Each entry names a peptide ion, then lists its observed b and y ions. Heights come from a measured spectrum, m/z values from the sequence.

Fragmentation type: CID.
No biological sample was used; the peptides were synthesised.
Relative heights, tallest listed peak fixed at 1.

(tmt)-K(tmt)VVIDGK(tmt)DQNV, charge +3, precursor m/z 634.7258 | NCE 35
294.22   0.10 b1^2
343.75   0.19 b2^2
393.29   0.37 b3^2
449.83   0.19 b4^2
507.34   1.00 b5^2
535.85   0.03 b6^2
559.31   0.02 y8^2
587.43   0.05 b1
658.37   0.02 y10^2
686.50   0.02 b2
714.48   0.06 b7^2
771.99   0.27 b8^2
785.56   0.05 b3
832.47   0.02 y5
836.02   0.10 b9^2
889.49   0.48 y6
893.05   0.02 b10^2
898.65   0.03 b4
1004.52   0.13 y7
1013.68   0.05 b5
1117.61   0.11 y8
1216.67   0.03 y9
1315.74   0.02 y10

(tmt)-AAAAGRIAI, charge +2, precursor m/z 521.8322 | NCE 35
203.14   0.05 y2
301.21   0.26 b1
316.22   0.01 y3
364.22   1.00 b6^2
372.24   0.23 b2
420.77   0.20 b7^2
443.28   0.32 b3
456.28   0.61 b8^2
472.32   0.06 y4
514.32   0.23 b4
529.35   0.05 y5
571.34   0.10 b5
600.38   0.09 y6
671.42   0.27 y7
742.46   0.47 y8
840.53   0.02 b7

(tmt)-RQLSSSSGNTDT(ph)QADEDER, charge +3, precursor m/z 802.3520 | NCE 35
304.16   0.41 y2
314.21   0.01 b3^2
357.73   0.02 b4^2
401.24   0.01 b5^2
419.19   0.04 y3
444.76   0.02 b6^2
488.27   0.02 b7^2
514.33   0.03 b2
516.79   0.03 b8^2
548.23   0.14 y4
573.81   0.15 b9^2
624.33   0.08 b10^2
627.41   0.03 b3
630.22   0.04 y10^2
663.26   0.08 y5
681.84   1.00 b11^2
687.25   0.03 y11^2
714.45   0.07 b4
715.76   0.04 y12^2
734.30   0.10 y6
759.27   0.06 y13^2
772.35   0.09 b12^2
836.38   0.03 b13^2
846.31   0.02 y15^2
862.35   0.17 y7
871.90   0.07 b14^2
888.51   0.02 b6
889.82   0.05 y16^2
929.41   0.23 b15^2
946.36   0.06 y17^2
975.54   0.03 b7
993.93   0.17 b16^2
1032.56   0.03 b8
1043.37   0.12 y8
1051.45   0.98 b17^2
1115.97   0.04 b18^2
1146.61   0.02 b9
1158.39   0.01 y9
1259.44   0.01 y10
1373.49   0.01 y11
1430.51   0.02 y12

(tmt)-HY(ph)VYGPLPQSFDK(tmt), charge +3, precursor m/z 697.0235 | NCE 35
376.28   0.13 y1
436.70   0.01 b4^2
465.21   0.09 b5^2
475.76   1.00 y6^2
491.30   0.13 y2
513.74   0.12 b6^2
570.28   0.20 b7^2
580.83   0.11 y8^2
609.34   0.11 y9^2
610.26   0.03 b2
618.80   0.02 b8^2
638.37   0.14 y3
682.83   0.12 b9^2
709.33   0.05 b3
725.40   0.24 y4
726.35   0.13 b10^2
799.88   0.02 b11^2
853.46   0.03 y5
857.40   0.07 b12^2
872.39   0.10 b4
929.41   0.12 b5
950.51   0.34 y6
1139.55   0.49 b7
1236.60   0.02 b8

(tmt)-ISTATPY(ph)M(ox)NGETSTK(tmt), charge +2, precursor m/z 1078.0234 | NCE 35
343.25   0.20 b1
376.28   0.27 y1
430.29   0.18 b2
477.32   0.09 y2
531.33   0.24 b3
556.78   0.03 y8^2
564.36   0.11 y3
602.37   0.40 b4
665.40   0.27 y4
703.42   1.00 b5
726.82   0.07 y10^2
777.34   0.08 y11^2
794.45   0.07 y5
800.47   0.18 b6
812.86   0.07 y12^2
851.47   0.19 y6
863.38   0.05 y13^2
906.90   0.10 y14^2
965.51   0.17 y7
1043.50   0.22 b7
1112.55   0.12 y8
1190.54   0.07 b8
1304.58   0.09 b9
1355.58   0.12 y9
1361.60   0.03 b10
1452.63   0.92 y10
1490.64   0.11 b11
1553.68   0.24 y11
1591.69   0.01 b12
1624.71   0.07 y12
1678.72   0.01 b13
1725.76   0.05 y13
1812.79   0.08 y14

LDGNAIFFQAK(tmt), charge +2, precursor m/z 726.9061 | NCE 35
376.28   0.26 y1
400.18   0.04 b4
447.31   0.35 y2
471.22   0.11 b5
491.80   0.04 y6^2
527.32   0.01 y7^2
575.37   0.30 y3
584.30   0.16 b6
612.85   0.08 y9^2
670.36   0.12 y10^2
722.44   0.03 y4
869.51   1.00 y5
878.44   0.06 b8
982.59   0.29 y6
1006.50   0.10 b9
1053.63   0.06 y7
1077.54   0.10 b10
1167.67   0.01 y8
1224.69   0.03 y9